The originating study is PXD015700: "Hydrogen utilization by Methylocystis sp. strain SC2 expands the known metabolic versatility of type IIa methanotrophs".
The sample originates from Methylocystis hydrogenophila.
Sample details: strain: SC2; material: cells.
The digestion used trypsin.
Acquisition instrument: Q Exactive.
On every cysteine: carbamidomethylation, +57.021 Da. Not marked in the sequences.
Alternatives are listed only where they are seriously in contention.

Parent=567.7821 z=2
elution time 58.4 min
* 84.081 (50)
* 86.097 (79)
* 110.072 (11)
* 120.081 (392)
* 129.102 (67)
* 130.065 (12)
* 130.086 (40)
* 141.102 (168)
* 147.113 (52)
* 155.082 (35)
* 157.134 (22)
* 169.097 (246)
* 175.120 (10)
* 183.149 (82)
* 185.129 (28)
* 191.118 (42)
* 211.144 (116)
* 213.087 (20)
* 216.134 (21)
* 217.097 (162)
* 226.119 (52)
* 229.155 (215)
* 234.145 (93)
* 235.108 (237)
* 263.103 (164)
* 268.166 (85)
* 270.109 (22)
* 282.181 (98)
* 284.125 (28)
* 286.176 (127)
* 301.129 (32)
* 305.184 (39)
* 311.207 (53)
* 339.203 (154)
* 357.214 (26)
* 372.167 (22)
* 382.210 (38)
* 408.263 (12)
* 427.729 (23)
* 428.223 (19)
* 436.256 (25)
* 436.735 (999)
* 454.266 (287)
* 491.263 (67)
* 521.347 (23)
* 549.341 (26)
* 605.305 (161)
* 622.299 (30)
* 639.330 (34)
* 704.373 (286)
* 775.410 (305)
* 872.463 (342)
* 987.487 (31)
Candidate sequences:
1. FDPAVNWASK	0.99
Intensity explained: 69%
Bonds covered: 9 of 9
Marked peaks:
K-NH3 immonium	84.081
F immonium	120.081
y1-H2O	129.102
y1-NH3	130.086
PA-CO internal	141.102
y1	147.113
PA internal	169.097
DP internal	213.087
y2-H2O	216.134
y2	234.145
a2	235.108
b2	263.103
PAV internal	268.166
DPA internal	284.125
NW internal	301.129
y3	305.184
NWA internal	372.167
PAVN internal	382.210
y8-H2O^2	427.729
y8-NH3^2	428.223
y8^2	436.735
y4	491.263
y5	605.305
y6	704.373
y7	775.410
y8	872.463
y9	987.487